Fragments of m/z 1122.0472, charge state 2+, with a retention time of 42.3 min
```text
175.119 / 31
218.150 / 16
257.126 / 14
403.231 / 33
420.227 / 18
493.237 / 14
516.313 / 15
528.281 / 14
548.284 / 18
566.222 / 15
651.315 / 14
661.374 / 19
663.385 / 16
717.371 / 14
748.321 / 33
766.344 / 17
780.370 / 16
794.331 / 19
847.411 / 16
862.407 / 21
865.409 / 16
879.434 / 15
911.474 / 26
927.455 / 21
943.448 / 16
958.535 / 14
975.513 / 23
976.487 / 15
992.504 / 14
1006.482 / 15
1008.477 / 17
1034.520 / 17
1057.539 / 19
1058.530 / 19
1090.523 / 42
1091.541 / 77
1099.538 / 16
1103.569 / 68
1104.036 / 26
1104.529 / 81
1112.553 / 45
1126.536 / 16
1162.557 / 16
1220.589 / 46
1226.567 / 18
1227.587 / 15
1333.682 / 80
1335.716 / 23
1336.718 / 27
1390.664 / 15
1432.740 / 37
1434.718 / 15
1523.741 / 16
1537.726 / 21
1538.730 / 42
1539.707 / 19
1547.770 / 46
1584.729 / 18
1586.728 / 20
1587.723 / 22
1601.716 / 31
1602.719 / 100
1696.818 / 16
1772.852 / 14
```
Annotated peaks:
y1 +R: 175.119
y7: 927.455
y11: 1390.664
y13 +PD: 1602.719
y15 +GL: 1772.852
b5: 528.281
y10-17: 1226.567
y13-18: 1584.729
y17-17^2: 1006.482
Peptide candidates:
1) TLQQGLPDFTSQSM(diox)LQNFR - 0.35
Measured neutral mass: 2242.080 Da

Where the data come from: Proteolysis: trypsin. Spectra were recorded on Orbitrap Fusion using HCD fragmentation.